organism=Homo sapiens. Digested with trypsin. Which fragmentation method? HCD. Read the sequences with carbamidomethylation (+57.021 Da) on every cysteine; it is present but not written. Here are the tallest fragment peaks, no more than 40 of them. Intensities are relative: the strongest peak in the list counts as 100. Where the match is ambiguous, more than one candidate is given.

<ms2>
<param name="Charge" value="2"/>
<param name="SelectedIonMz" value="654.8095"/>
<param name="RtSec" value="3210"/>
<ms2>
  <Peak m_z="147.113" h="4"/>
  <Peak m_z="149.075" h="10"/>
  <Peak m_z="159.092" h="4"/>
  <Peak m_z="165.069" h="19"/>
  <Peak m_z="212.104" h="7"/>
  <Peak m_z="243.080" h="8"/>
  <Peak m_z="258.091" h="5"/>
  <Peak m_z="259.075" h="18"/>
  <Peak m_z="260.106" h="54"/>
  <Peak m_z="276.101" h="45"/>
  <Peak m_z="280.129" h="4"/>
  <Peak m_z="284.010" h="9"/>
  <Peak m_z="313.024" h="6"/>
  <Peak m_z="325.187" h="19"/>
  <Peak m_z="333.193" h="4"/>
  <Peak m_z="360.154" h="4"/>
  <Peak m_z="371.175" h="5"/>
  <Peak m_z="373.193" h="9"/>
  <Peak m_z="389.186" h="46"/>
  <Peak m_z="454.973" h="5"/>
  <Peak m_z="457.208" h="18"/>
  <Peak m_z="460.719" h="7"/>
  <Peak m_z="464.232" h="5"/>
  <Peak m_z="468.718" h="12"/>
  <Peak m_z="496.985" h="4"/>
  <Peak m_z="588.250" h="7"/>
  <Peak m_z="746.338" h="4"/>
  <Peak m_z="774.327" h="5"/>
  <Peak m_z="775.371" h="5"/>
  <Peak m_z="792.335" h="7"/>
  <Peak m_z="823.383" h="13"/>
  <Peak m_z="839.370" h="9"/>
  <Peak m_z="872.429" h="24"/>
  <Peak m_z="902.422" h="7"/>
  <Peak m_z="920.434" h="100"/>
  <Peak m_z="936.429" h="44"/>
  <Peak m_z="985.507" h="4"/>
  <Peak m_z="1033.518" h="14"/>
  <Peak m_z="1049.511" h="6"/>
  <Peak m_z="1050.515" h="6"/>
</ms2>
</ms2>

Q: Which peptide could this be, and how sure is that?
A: M(ox)QLPPFDMWK
ID confidence: 99%
Also possible: none close

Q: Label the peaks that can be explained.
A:
* 147.113 = y1
* 159.092 = imm W
* 212.104 = b2-CH4SO
* 258.091 = b2-H2O
* 259.075 = b2-NH3
* 276.101 = b2
* 325.187 = b3-CH4SO
* 333.193 = y2
* 360.154 = int. PFD
* 371.175 = b3-H2O
* 389.186 = b3
* 457.208 = int. PPFD
* 460.719 = y7 2+
* 464.232 = y3
* 588.250 = int. PPFDM
* 774.327 = int. PPFDMW
* 823.383 = y6
* 902.422 = y7-H2O
* 920.434 = y7
* 1033.518 = y8

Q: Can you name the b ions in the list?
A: b2 and b3.

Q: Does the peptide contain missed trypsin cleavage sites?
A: The peptide contains none.

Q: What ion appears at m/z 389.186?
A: m/z 389.186: b3, the first 3 residues (MQL), charge 1+.

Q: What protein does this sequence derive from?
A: Nanos homolog 2 (NANOS2, P60321), residues 1 to 10.